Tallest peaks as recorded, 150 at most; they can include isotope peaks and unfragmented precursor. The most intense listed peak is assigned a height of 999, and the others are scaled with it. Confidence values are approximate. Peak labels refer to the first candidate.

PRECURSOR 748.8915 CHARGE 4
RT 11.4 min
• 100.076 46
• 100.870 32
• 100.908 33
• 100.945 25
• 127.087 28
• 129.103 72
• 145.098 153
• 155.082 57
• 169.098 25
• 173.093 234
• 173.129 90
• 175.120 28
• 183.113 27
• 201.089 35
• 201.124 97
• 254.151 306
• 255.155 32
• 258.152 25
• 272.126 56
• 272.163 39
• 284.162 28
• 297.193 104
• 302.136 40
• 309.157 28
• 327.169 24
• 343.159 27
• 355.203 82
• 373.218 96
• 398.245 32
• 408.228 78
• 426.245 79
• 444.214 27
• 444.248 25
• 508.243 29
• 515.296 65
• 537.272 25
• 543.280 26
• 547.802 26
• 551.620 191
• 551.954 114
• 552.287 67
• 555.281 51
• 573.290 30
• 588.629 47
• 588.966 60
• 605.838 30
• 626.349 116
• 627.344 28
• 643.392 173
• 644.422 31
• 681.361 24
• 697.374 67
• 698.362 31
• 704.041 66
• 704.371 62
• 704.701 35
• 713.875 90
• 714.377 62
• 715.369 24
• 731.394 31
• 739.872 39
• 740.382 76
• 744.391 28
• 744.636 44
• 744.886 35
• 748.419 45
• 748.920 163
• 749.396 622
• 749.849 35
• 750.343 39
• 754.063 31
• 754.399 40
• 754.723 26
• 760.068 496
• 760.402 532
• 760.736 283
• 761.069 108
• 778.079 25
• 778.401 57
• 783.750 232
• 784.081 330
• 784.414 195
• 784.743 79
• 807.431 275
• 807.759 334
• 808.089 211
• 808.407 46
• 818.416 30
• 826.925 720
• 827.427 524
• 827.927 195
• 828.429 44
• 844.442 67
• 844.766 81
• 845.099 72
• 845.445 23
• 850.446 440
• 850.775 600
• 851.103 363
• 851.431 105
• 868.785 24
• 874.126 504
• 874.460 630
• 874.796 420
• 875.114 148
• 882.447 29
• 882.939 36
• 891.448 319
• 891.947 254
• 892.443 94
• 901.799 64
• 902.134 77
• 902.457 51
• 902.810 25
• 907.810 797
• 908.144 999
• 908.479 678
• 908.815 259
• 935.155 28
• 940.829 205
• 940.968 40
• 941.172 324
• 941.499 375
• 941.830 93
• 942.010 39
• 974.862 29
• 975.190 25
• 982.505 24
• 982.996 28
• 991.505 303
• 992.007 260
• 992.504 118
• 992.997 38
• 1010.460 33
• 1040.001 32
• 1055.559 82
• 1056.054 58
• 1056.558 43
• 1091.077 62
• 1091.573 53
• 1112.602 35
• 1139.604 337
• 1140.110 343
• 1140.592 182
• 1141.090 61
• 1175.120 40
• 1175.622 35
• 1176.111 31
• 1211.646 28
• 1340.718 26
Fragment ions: 175.120 = y_1+ +R, 515.296 = y_5+, 258.152 = y_5++, 643.392 = y_6+ +K, 605.838 = y_11++, 713.875 = y_13++ +SE, 778.401 = y_14++ +E, 826.925 = y_15++ +P, 551.620 = y_15+++, 891.448 = y_16++ +E, 991.505 = y_18++ +TV, 1055.559 = y_19++ +K, 704.041 = y_19+++, 1091.077 = y_20++ +A, 1139.604 = y_21++ +P, 760.068 = y_21+++, 1175.120 = y_22++ +A, 783.750 = y_22+++, 807.431 = y_23+++ +A, 850.446 = y_24+++ +E, 874.126 = y_25+++ +A, 907.810 = y_26+++ +T, 940.829 = y_27+++ +V, 173.093 = b_2+ +AT, 272.163 = b_3+ +V, 444.248 = b_5+ +TA, 573.290 = b_6+ +E, 715.369 = b_8+ +AA, 1112.602 = b_12+, 1340.718 = b_14+ +VE, 882.447 = y_16-H2O++, 982.505 = y_18-H2O++, 155.082 = b_2-H2O+, 254.151 = b_3-H2O+, 355.203 = b_4-H2O+, 555.281 = b_6-H2O+, 547.802 = b_12-H2O++, 818.416 = b_17-H2O++, 882.939 = b_18-H2O++, 145.098 = a_2+, 744.391 = precursor-H2O++++, 744.636 = precursor-NH3++++, 169.098 = internal-AP, 173.129 = internal-TV-CO, 183.113 = internal-TV-H2O, 201.089 = internal-AE, 201.124 = internal-TV, 272.126 = internal-AEA, 297.193 = internal-PAK, 302.136 = internal-TAE, 398.245 = internal-PAKT, 255.155 = b_3-H2O+ 13C, 551.954 = y_15+++ 13C, 552.287 = y_15+++ 13C2, 704.371 = y_19+++ 13C, 704.701 = y_19+++ 13C2, 714.377 = y_13++ 13C, 744.886 = precursor-NH3++++ 13C, 760.402 = y_21+++ 13C, 760.736 = y_21+++ 13C2, 761.069 = y_21+++ 13C3, 784.081 = y_22+++ 13C, 784.414 = y_22+++ 13C2, 784.743 = y_22+++ 13C3, 807.759 = y_23+++ 13C, 808.089 = y_23+++ 13C2, 827.427 = y_15++ 13C, 827.927 = y_15++ 13C2, 828.429 = y_15++ 13C3, 850.775 = y_24+++ 13C, 851.103 = y_24+++ 13C2, 851.431 = y_24+++ 13C3, 874.460 = y_25+++ 13C, 874.796 = y_25+++ 13C2, 891.947 = y_16++ 13C, 892.443 = y_16++ 13C2, 908.144 = y_26+++ 13C, 908.479 = y_26+++ 13C2, 908.815 = y_26+++ 13C3, 992.007 = y_18++ 13C, 992.504 = y_18++ 13C2, 992.997 = y_18++ 13C3, 1056.054 = y_19++ 13C, 1056.558 = y_19++ 13C2, 1091.573 = y_20++ 13C, 1140.110 = y_21++ 13C, 1175.622 = y_22++ 13C
Candidate: ATVTAEAAPAKTVEPESERPQADKPATAR
P(correct): 99%
Calculated monoisotopic mass: 2991.5261 Da; Bond coverage: 19 of 28; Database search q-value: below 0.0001; From protein: Translation initiation factor IF-2 (infB, Q72ER1); Measured neutral mass: 2991.537 Da; Stretches of unproven order: A1-T2, S17-E18, R19-D23, P25-A28

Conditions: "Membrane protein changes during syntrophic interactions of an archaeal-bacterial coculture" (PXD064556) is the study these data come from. Species in the dataset: Nitratidesulfovibrio vulgaris str. Hildenborough and Methanococcus maripaludis S2. Experimental condition: material: whole cells; medium: CCMA medium, anaerobic, 37 °C; time: stationary phase. The proteins underwent trypsin digestion. Spectra were acquired by HCD fragmentation; the instrument was Orbitrap Exploris 480.